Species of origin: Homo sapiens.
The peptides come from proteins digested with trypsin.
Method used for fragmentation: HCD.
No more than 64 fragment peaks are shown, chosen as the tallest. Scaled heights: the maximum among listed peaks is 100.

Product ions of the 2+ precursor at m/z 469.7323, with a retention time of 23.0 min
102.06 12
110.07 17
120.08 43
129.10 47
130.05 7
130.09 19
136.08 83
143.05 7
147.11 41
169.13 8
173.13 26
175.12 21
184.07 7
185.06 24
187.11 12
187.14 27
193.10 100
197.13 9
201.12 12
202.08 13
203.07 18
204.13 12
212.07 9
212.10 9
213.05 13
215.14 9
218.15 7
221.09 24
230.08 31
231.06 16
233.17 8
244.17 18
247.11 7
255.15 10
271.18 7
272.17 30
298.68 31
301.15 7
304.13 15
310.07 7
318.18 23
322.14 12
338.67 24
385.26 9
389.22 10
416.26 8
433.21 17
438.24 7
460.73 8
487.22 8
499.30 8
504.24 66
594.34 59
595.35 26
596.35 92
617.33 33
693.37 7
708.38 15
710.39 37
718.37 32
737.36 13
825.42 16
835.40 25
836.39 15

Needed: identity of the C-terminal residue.
The residue is lysine (K).

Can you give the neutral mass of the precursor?
The calculation (m/z − 1.00728) × 2 returns 937.450 Da.

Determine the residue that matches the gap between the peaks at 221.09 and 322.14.
The peaks are 101.05 apart, matching threonine (T) with residue mass 101.05.

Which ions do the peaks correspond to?
147.11 y1 | 204.13 y2 | 318.18 y3 | 433.21 y4 | 504.24 y5 | 617.33 y6 | 718.37 y7 | 221.09 b2 | 322.14 b3 | 129.10 y1-H2O | 130.09 y1-NH3 | 187.11 y2-NH3 | 301.15 y3-NH3 | 304.13 b3-H2O | 193.10 a2 | 460.73 precursor-H2O++ | 136.08 imm(Y)

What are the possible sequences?
* GYTLADNGK: 99%

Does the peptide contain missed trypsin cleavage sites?
Missed cleavages: none.